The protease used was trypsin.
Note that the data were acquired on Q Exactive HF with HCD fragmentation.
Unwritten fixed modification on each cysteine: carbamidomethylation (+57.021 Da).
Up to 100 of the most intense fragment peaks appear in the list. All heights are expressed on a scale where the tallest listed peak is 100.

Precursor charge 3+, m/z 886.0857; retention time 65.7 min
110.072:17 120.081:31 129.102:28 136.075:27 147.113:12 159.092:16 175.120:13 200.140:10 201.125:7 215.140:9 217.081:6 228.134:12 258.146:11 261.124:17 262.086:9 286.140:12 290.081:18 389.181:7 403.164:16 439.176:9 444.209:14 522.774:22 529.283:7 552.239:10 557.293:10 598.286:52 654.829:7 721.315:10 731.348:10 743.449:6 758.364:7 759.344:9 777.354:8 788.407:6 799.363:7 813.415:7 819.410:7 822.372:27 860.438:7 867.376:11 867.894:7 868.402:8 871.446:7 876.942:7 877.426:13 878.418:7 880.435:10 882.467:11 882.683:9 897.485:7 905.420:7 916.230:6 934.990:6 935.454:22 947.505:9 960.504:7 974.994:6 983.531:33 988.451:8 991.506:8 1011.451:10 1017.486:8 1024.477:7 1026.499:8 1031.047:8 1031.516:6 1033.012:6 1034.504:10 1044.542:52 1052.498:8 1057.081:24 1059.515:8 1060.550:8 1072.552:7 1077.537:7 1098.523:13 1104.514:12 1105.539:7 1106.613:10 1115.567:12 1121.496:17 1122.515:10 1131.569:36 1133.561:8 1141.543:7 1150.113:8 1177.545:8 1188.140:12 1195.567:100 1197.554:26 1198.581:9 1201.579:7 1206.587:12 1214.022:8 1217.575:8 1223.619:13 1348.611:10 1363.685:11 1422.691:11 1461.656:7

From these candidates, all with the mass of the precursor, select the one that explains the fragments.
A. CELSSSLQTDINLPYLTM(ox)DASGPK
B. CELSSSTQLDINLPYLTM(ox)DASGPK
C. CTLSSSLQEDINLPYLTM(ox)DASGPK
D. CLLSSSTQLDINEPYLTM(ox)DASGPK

Answer A: CELSSSLQTDINLPYLTM(ox)DASGPK. b and y ions matched in the spectrum: 15 for A, 13 for B, 13 for C and 8 for D.

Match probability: 0.99
Labelled peaks:
* 129.102 = y1-H2O
* 136.075 = imm Y
* 147.113 = y1
* 262.086 = a2
* 290.081 = b2
* 403.164 = b3
* 444.209 = int TDIN
* 598.286 = y11(2+)
* 654.829 = y12(2+)
* 721.315 = y7
* 758.364 = y8-CH4SO
* 759.344 = b7-H2O
* 777.354 = b7
* 822.372 = y8
* 905.420 = b8
* 935.454 = y9
* 988.451 = b9-H2O
* 1031.516 = y19-H2O(2+)
* 1098.523 = y10
* 1121.496 = b10
* 1131.569 = y11-CH4SO
* 1177.545 = y11-H2O
* 1195.567 = y11
* 1348.611 = b12
* 1422.691 = y13